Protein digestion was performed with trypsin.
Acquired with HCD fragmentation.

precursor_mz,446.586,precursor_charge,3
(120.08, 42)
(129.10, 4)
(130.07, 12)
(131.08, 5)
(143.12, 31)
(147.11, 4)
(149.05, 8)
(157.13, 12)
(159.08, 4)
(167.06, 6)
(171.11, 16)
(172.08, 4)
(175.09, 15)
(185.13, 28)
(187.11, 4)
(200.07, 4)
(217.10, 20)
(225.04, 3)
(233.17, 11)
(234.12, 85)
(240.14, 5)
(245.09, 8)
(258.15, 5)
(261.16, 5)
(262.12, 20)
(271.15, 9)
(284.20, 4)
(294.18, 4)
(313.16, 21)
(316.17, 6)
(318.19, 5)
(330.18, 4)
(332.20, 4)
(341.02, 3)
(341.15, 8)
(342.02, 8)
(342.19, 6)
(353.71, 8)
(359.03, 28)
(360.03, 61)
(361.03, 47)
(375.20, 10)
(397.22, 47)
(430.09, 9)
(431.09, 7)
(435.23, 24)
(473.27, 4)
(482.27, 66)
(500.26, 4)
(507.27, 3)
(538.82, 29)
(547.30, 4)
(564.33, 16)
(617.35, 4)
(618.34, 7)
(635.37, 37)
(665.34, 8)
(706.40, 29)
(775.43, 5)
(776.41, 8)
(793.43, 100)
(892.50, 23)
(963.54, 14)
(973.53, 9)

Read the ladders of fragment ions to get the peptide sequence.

The precursor at m/z 446.586, charge 3+, has a neutral mass of 1336.736 Da.

y ladder, starting at 19.018 for water plus a proton, read from the C-terminus:
y1 147.11: +128.09 = K
y2 294.18: +147.07 = F
y4 564.33: +270.15 = possibly N + R (order not shown)
y5 635.37: +71.04 = A
y6 706.40: +71.03 = A
y7 793.43: +87.03 = S
y8 892.50: +99.07 = V
y9 963.54: +71.04 = A
Final y -> MH+: 374.20 = a stretch that the mass alone does not identify

b series, reading in from the N-terminus, initial value a proton (1.007):
b2 262.12: +261.11 = possibly F + N (order not shown)
b3 375.20: +113.08 = L/I

The steps fix [gap 261.11]LAVSAA[gap 270.15]FK, where a mass stands for residues that they leave open. I and L are not distinguished.

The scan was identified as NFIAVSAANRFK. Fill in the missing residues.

261.11 = NF (calculated 261.111)
270.15 = NR (calculated 270.144)
Its calculated mass is 1336.725 Da, and the precursor gives 1336.736.

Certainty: very high, 99%
Fragment ions: y1 +K = 147.11 | y2 +F = 294.18 | y4 +NR = 564.33 | y5 +A = 635.37 | y5 2+ = 318.19 | y6 +A = 706.40 | y6 2+ = 353.71 | y7 +S = 793.43 | y7 2+ = 397.22 | y8 +V = 892.50 | y9 +A = 963.54 | y9 2+ = 482.27 | y10 2+ +I = 538.82 | b2 +NF = 262.12 | b3 +I = 375.20 | y1-H2O = 129.10 | y4-NH3 = 547.30 | y5-NH3 = 618.34 | y7-H2O = 775.43 | y7-NH3 = 776.41 | y9-H2O 2+ = 473.27 | b2-NH3 = 245.09 | a2 = 234.12 | int. SA-CO = 131.08 | int. AV-CO = 143.12 | int. IA-CO = 157.13 | int. SA = 159.08 | int. AV = 171.11 | int. IA = 185.13 | int. VS = 187.11 | int. FI-CO = 233.17 | int. AVS-H2O = 240.14 | int. AVS = 258.15 | int. FI = 261.16 | int. IAV = 284.20 | int. FIA = 332.20 | immonium F = 120.08